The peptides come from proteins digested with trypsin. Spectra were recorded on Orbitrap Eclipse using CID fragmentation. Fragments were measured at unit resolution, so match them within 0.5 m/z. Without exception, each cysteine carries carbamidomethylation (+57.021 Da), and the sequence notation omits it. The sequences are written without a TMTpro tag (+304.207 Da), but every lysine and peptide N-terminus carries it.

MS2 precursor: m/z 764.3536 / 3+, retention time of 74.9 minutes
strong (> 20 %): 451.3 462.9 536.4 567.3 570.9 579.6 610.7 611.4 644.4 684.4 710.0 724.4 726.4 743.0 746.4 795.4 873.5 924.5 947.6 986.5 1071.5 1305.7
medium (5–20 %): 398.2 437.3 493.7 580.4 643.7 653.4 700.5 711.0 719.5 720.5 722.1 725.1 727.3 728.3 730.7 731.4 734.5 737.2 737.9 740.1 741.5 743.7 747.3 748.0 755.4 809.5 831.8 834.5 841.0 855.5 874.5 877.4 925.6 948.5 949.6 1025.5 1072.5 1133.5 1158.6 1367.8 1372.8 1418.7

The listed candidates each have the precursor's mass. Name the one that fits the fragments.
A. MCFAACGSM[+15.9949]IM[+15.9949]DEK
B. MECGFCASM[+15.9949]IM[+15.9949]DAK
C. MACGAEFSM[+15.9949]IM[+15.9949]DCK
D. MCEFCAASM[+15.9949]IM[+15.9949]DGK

The peptide is MACGAEFSM[+15.9949]IM[+15.9949]DCK (C).

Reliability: very high
What each peak is:
- 724.4: b4
- 873.5: y4
- 644.4: b9-H2O^2
- 726.4: y3
- 451.3: y1
- 1071.5: b7
- 611.4: y2
- 924.5: b6
- 610.7: y7^2
- 684.4: y8^2
- 710.0: b10^2
- 986.5: y5
- 567.3: y6^2
- 795.4: b5
- 570.9: b8-H2O^2
- 1305.7: b9
- 536.4: b7^2
- 841.0: b12^2
- 1418.7: b10
- 1158.6: b8
- 1367.8: y8
- 653.4: b9^2
- 727.3: y3 M+1
- 874.5: y4 M+1
- 437.3: y4^2
- 925.6: b6 M+1
- 855.5: y4-H2O
- 1072.5: b7 M+1
- 1133.5: y6